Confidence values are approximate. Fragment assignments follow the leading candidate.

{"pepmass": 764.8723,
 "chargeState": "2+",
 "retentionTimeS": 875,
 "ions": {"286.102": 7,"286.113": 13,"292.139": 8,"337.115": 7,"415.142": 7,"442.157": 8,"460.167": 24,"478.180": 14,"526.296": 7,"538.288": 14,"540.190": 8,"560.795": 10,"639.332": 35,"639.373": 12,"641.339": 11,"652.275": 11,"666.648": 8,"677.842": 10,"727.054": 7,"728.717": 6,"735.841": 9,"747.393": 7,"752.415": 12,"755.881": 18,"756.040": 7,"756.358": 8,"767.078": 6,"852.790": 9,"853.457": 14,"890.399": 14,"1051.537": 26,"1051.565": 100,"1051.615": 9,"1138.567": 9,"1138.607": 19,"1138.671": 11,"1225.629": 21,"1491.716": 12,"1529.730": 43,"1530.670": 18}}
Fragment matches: 538.288 = y4; 639.332 = y5 +T; 752.415 = y6 +I; 853.457 = y7 +T; 1051.565 = y9 +PT; 526.296 = y9++; 1138.607 = y10 +S; 1225.629 = y11 +S; 677.842 = y12++ +E; 478.180 = b5; 890.399 = b9; 560.795 = y10-H2O++; 286.102 = b3-H2O; 460.167 = b5-H2O; 755.881 = prec-H2O++; 756.358 = prec-NH3++
Rank 1: SSESSPTTITYDIK [99%]
Mods: none; Chemical formula: C65H105N15O27; Calculated monoisotopic mass: 1527.7304 Da; Measured neutral mass: 1527.730 Da; Peptide ends: one end was not made by the enzyme

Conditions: The enzyme used for digestion was trypsin. MS/MS on autoflex, fragmentation by CID.